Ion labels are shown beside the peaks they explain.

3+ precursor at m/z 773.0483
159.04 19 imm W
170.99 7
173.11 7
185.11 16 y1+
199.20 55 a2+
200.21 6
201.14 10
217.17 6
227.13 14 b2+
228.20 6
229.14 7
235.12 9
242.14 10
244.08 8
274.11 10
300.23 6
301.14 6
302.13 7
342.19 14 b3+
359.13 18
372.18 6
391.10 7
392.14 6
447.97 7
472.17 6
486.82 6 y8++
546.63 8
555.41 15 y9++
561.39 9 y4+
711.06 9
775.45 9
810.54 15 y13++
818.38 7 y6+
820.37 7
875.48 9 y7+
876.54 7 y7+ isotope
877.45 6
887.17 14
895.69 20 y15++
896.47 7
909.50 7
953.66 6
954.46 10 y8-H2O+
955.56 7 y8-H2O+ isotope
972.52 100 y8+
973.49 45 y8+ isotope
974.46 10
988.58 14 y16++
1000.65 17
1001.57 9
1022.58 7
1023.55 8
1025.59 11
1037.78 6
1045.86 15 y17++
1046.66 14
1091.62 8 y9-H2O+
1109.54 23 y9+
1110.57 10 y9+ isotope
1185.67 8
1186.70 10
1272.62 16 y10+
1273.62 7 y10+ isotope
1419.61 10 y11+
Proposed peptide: LIDWGLAEFYHPGQEYNVR[Label:13C(6)15N(4)] (confidence 99%)
PTMs: a heavy SILAC label on R19
Calculated mass: 2316.1203 Da
Mass error: +1.2 ppm
Matched intensity: 59%
Bonds covered: 12 of 18

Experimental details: Sample from Homo sapiens. The measurements were made on Orbitrap Fusion. The fragment scans are low resolution (about ±0.5 m/z).